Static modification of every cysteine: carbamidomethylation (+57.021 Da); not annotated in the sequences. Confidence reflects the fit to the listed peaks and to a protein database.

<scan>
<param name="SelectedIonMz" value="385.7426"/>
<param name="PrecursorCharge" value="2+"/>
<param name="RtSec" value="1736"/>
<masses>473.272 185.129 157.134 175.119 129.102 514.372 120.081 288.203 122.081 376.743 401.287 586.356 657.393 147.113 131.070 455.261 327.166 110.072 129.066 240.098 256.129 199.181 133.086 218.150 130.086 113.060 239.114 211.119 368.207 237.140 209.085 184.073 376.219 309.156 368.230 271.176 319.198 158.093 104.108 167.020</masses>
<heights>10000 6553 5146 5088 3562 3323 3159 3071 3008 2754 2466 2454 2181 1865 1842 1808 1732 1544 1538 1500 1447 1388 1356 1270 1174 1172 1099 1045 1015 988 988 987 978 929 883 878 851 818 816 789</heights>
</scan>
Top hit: IALPGTAK
Match probability: 0.99
Elemental formula: C35H63N9O10
Theoretical neutral mass: 769.4698 Da
Mass error: +1.1 ppm
Explained intensity: 49%
Bonds covered: 7 of 7
Precursor neutral mass: 769.471 Da
Assigned peaks: 147.113 y(1); 218.150 y(2); 319.198 y(3); 376.219 y(4); 473.272 y(5); 237.140 y(5)++; 586.356 y(6); 657.393 y(7); 185.129 b(2); 129.102 y(1)-H2O; 130.086 y(1)-NH3; 455.261 y(5)-H2O; 157.134 a(2); 256.129 internal-PGT; 327.166 internal-PGTA

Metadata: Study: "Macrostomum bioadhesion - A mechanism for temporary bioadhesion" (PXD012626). The sample derives from Macrostomum lignano. Conditions of this sample: strain: DV1. Proteins were subjected to digestion with trypsin. Fragmentation: HCD; instrument: Q Exactive.